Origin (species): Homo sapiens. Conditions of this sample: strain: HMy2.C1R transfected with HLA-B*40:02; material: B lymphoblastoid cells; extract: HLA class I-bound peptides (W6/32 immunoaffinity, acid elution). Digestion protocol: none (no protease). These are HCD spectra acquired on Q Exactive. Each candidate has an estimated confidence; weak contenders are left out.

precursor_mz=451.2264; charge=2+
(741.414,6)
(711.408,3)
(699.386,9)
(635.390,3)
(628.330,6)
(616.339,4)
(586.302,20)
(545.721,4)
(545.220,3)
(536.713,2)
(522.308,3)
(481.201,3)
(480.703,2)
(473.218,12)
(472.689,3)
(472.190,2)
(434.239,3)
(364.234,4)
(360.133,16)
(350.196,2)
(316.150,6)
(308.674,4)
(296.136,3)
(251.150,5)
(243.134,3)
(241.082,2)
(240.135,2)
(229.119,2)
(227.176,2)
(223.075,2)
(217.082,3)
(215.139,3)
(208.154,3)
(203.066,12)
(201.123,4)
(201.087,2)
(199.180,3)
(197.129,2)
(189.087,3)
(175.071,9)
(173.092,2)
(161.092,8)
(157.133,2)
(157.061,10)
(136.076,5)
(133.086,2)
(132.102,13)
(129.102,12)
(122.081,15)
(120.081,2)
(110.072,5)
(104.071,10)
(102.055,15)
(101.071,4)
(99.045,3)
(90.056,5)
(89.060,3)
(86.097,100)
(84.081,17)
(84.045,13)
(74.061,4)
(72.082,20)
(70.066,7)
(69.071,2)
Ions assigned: y2 223.075, y3 360.133, y4 473.218, y5 586.302, y6 699.386, y6(2+) 350.196, b2 203.066, b3 316.150, y1-CH4SO 102.055, y3-CH4SO 296.136, y6-CH4SO 635.390, a2 175.071, internal IL-CO 199.180, internal DI-CO 201.123, internal IL 227.176, internal DI 229.119, internal IH 251.150, internal LIH 364.234, L/I immonium 86.097, H immonium 110.072
Top hit: SDILIHGM[Oxidation]
Estimated confidence: 99%
Modifications: oxidation on M8; Precursor mass error: +0.8 ppm; Intensity explained: 50%; From protein: DIS3-like exonuclease 1 (DIS3L, Q8TF46); Residues: 275-282; Taxon: Homo sapiens; Neutral mass: 900.438 Da